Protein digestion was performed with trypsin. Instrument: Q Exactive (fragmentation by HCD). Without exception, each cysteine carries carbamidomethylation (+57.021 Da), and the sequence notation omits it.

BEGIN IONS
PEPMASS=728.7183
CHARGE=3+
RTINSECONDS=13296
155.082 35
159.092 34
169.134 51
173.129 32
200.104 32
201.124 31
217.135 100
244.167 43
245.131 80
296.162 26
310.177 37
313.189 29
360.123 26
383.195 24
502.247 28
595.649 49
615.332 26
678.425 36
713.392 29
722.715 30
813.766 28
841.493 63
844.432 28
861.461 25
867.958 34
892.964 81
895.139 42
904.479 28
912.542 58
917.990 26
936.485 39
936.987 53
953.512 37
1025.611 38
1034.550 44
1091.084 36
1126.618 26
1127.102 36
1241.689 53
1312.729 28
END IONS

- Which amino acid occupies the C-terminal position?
  It is lysine (K).

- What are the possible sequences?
  QALSPDM[+15.9949]LATDLAYYLVRK, 0.99

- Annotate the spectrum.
  892.964 (y15++), 841.493 (y6), 912.542 (y7), 936.987 (y16++ isotope), 1241.689 (y10), 936.485 (y16++), 1025.611 (y8), 678.425 (y5), 200.104 (b2), 722.715 (precursor-H2O+++), 313.189 (b3), 1312.729 (y11), 844.432 (y14++), 904.479 (y16-CH4SO++), 296.162 (b3-NH3), 360.123 (internal PDM[+15.9949]), 383.195 (b4-NH3)

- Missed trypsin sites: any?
  The peptide has 1, after R18.

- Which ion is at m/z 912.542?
  The ion y7 accounts for m/z 912.542: the last 7 residues (AYYLVRK), charge 1+.